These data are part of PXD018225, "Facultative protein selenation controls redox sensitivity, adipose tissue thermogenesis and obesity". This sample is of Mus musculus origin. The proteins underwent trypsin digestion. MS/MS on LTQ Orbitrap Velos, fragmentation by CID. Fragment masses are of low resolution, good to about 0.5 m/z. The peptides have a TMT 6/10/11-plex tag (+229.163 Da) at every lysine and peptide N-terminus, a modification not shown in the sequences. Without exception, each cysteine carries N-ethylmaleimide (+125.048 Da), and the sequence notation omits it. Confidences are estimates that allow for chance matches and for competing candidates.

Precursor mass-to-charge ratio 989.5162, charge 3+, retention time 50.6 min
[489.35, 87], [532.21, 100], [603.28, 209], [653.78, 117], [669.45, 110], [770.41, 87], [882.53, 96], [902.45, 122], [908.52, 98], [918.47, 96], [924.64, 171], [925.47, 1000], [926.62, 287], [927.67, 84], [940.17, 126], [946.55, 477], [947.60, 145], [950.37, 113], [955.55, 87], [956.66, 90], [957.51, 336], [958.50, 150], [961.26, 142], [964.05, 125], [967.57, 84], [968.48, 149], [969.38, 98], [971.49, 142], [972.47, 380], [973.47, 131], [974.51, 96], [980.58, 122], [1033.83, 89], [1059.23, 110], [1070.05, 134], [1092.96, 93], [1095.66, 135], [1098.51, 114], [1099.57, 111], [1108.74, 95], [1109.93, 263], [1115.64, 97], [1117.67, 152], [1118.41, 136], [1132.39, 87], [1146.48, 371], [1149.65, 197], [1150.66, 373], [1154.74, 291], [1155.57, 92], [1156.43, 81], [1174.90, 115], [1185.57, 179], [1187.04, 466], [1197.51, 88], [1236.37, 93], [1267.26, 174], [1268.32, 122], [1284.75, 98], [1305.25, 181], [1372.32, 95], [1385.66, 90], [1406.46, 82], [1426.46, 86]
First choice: QPVDTPGLSTVASVTVSHQVQGDMAGR
Reliability: very likely, 90%
Mods: only the fixed ones; Elemental formula: C122[13C]4H209N36[15N]O43S; Monoisotopic mass: 2965.5130 Da; Protein: Low-density lipoprotein receptor (Ldlr, P35951); Residues whose order the peaks leave open: P2-D4, P6-G7, L8-V14, H18-D23, M24-R27
Labelled peaks: [(532.21, "y5-NH3+"), (669.45, "b4+"), (770.41, "b5+"), (924.64, "b7+"), (1098.51, "y10+"), (1149.65, "y23++"), (1185.57, "y11+"), (1267.26, "b23++"), (1284.75, "y12+"), (1305.25, "y26++"), (1385.66, "y13+")]